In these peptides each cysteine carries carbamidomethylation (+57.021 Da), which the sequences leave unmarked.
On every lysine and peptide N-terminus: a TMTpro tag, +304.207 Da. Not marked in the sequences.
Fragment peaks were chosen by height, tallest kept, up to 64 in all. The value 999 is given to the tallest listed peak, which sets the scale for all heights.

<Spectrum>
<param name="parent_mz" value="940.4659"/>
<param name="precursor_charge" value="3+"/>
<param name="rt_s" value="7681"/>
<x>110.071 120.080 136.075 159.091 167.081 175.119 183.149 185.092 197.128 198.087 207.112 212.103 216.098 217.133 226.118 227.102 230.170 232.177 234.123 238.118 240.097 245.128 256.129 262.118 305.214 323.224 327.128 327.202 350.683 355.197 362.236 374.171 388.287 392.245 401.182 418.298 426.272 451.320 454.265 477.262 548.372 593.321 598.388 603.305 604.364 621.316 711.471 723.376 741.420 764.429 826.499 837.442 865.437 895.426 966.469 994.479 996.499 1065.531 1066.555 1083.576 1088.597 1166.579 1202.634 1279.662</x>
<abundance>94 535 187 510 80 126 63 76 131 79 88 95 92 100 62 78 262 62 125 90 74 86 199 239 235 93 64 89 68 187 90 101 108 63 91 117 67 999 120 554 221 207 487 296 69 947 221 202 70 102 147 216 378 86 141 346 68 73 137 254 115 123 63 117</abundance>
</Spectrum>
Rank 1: GN[Deamidated]GSPFEQSFNFNFDDLFK
Reliability: firm, 99%
Also possible: n/a
Modifications: deamidation on N2; Calculated mass: 2818.3736 Da; Error: +0.8 ppm; Matched intensity: 60%; Residues the ladder does not order: G3-S4, P5-F6, Q8-F12, F14-D15
Assigned peaks:
- 451.320: y1
- 621.316: b4
- 477.262: b2
- 120.080: imm(F)
- 598.388: y2
- 865.437: b6
- 994.479: b7
- 603.305: b4-H2O
- 262.118: internal FN
- 305.214: whole tag
- 711.471: y3
- 837.442: a6
- 593.321: a4
- 723.376: y9-H2O^2
- 826.499: y4
- 234.123: internal FN-CO
- 1088.597: y6
- 374.171: internal PFE
- 217.133: internal PF-CO
- 216.098: internal QS
- 362.236: b1
- 245.128: internal PF
- 167.081: internal SP-H2O
- 198.087: internal QS-H2O
- 185.092: internal SP
- 1202.634: y7

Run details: Material from Mus musculus was analysed. Sample details: material: chondrocytes; extract: total protein (unenriched); fraction: 08. The peptides result from digestion with trypsin. The peptides were measured on Orbitrap Fusion Lumos.